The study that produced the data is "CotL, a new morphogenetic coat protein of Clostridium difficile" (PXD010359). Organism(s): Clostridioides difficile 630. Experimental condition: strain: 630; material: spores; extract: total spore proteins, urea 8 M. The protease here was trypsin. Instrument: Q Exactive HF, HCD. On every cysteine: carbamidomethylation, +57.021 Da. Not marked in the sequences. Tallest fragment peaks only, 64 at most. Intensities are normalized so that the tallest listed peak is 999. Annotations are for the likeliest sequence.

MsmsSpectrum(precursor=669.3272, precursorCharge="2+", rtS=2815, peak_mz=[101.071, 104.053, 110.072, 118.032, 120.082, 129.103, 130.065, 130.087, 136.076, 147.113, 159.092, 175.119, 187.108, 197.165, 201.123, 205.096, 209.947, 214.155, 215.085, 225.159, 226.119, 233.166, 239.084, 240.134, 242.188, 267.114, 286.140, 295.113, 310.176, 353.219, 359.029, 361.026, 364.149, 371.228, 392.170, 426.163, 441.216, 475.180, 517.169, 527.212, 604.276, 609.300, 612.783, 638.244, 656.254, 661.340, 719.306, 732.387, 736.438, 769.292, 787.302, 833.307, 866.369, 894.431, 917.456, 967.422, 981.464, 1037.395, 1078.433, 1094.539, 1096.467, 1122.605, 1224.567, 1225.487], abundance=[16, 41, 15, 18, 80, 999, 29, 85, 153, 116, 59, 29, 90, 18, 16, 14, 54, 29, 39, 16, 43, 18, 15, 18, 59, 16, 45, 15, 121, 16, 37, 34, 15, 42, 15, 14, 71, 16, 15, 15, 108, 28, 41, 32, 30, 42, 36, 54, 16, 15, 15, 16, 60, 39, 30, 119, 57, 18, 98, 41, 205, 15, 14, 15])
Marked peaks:
| m/z | ion |
|---|---|
| 129.103 | y1-H2O |
| 1096.467 | y8 |
| 136.076 | Imm-Y |
| 310.176 | y2 |
| 967.422 | y7 |
| 147.113 | y1 |
| 604.276 | y4 |
| 130.087 | y1-NH3 |
| 120.082 | Imm-F |
| 441.216 | y3 |
| 866.369 | y6 |
| 242.188 | b2 |
| 371.228 | b3 |
| 612.783 | y9^2+ |
| 104.053 | Imm-M |
| 719.306 | y5 |
| 353.219 | b3-H2O |
| 225.159 | b2-NH3 |
| 364.149 | internal TFD |
| 527.212 | internal TFDY |
| 1224.567 | y9 |
| 426.163 | internal FDY |
Top candidate: LKETFDYMYK
Certainty: 0.99
Other candidates: nothing close
Modified residues: none; Theoretical neutral mass: 1336.6373 Da; Explained intensity: 66%; Protein match: FAD-linked oxidase (CD630_11730, Q18B31); Taxon: Clostridioides difficile